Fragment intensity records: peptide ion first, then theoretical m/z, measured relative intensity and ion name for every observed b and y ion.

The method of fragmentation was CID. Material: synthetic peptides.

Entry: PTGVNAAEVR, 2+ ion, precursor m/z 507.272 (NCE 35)
175.119	4	y1
199.108	17	b2
256.129	10	b3
274.187	56	y2
355.198	24	b4
403.230	9	y3
458.746	9	y9 2+
469.241	8	b5
474.267	28	y4
540.278	8	b6
545.304	24	y5
611.315	3	b7
659.347	85	y6
740.357	26	b8
758.416	9	y7
815.437	100	y8
839.426	4	b9
916.485	32	y9

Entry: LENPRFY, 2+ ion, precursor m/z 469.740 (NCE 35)
182.081	2	y1
243.134	45	b2
329.150	3	y2
348.677	8	y5 2+
357.177	15	b3
379.203	2	b6 2+
413.198	1	y6 2+
582.303	38	y4
610.331	3	b5
696.346	100	y5
757.399	4	b6
825.389	4	y6

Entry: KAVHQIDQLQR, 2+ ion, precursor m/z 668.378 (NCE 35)
282.666	1	b5 2+
299.208	2	b3
303.178	1	y2
416.262	2	y3
436.267	8	b4
517.293	1	b9 2+
519.278	20	y8 2+
544.320	30	y4
564.325	6	b5
568.812	10	y9 2+
581.322	4	b10 2+
604.331	34	y10 2+
659.347	100	y5
677.409	2	b6
772.431	19	y6
792.436	21	b7
900.490	22	y7
920.495	1	b8
1033.579	3	b9
1037.549	16	y8
1136.617	3	y9
1161.637	6	b10
1207.654	2	y10

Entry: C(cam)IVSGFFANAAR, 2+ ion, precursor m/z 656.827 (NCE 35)
246.156	54	y2
274.122	39	b2
317.193	6	y3
373.190	32	b3
431.236	19	y4
460.222	12	b4
470.735	3	y9 2+
502.273	25	y5
517.244	8	b5
520.270	5	y10 2+
576.812	1	y11 2+
649.342	55	y6
664.312	7	b6
796.410	24	y7
811.381	10	b7
853.432	51	y8
882.418	9	b8
940.464	100	y9
996.461	4	b9
1039.532	97	y10
1067.498	4	b10
1138.535	9	b11